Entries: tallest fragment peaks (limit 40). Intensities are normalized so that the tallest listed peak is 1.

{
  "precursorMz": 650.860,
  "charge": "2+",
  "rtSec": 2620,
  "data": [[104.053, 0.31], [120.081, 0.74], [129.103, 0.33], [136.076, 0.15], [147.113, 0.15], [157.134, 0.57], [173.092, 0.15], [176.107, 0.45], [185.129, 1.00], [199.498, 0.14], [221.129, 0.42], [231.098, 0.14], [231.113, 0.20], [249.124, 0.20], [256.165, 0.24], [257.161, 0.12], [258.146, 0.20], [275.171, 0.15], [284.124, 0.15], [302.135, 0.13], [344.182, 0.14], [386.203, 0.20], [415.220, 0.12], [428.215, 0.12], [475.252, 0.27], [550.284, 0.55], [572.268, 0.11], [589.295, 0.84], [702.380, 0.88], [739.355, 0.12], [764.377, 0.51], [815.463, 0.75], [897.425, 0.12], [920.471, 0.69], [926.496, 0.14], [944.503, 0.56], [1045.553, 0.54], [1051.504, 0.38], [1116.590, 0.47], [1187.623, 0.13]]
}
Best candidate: LAATELINAEQK
Estimated confidence: firm, 99%
Explained intensity: 67%; Cleavages seen: 10 of 11; Protein: Tetratricopeptide repeat protein (FUT82_11740, A0A0B7H223); Residues: 549-560; Neutral mass: 1299.705 Da
Labelled peaks:
* 129.103 = y1-H2O
* 147.113 = y1
* 157.134 = a2
* 173.092 = int(AT)
* 185.129 = b2
* 231.098 = int(TE)
* 256.165 = b3
* 257.161 = y2-H2O
* 258.146 = y2-NH3
* 275.171 = y2
* 284.124 = int(ATE-H2O)
* 302.135 = int(ATE)
* 344.182 = int(TEL)
* 386.203 = y3-H2O
* 415.220 = int(ATEL)
* 428.215 = int(INAE)
* 475.252 = y4
* 550.284 = y10-NH3++
* 572.268 = y5-NH3
* 589.295 = y5
* 702.380 = y6
* 815.463 = y7
* 926.496 = y8-H2O
* 944.503 = y8
* 1045.553 = y9
* 1116.590 = y10
* 1187.623 = y11

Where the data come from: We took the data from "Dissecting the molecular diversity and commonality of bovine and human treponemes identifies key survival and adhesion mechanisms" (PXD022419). Experimental condition: organism: Treponema phagedenis; material: cell pellet. The digesting enzyme was trypsin. Instrument used: Q Exactive.